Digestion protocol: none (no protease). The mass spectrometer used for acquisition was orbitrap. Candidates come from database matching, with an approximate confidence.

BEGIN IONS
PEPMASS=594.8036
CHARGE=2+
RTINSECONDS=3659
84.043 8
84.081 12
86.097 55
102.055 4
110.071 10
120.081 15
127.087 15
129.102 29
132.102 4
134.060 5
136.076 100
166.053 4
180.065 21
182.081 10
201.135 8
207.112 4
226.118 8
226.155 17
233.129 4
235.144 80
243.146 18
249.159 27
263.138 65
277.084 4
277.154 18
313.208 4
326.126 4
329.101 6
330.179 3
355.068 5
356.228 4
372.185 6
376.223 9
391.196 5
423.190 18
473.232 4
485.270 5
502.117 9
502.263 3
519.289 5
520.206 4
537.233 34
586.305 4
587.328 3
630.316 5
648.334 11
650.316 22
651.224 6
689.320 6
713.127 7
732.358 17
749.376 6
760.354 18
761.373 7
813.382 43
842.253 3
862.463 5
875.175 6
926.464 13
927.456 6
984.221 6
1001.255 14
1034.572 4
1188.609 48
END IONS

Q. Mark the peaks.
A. {"166.053": "y1 +M(ox)", "423.190": "y3 +KE", "537.233": "y4 +N", "650.316": "y5 +I", "813.382": "y6 +Y", "926.464": "y7 +I", "263.138": "b2 +VY", "376.223": "b3 +I", "277.084": "y2-H2O", "473.232": "y4-CH4SO", "520.206": "y4-NH3", "862.463": "y7-CH4SO", "235.144": "a2", "243.146": "internal NK", "249.159": "internal YI-CO", "277.154": "internal YI", "356.228": "internal INK", "372.185": "internal NKE", "391.196": "internal YIN", "485.270": "internal INKE", "519.289": "internal YINK", "84.043": "Imm-E-H2O", "84.081": "Imm-K-NH3", "86.097": "Imm-L/I", "102.055": "Imm-E", "136.076": "Imm-Y"}

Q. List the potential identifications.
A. VYIYINKEM(ox) [0.99]

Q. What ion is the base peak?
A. What appears at m/z 136.076 is Imm-Y, namely the immonium ion of tyrosine.

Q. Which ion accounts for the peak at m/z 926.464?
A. The annotation at m/z 926.464 is y7, which stands for the last 7 residues (IYINKEM), charge 1+.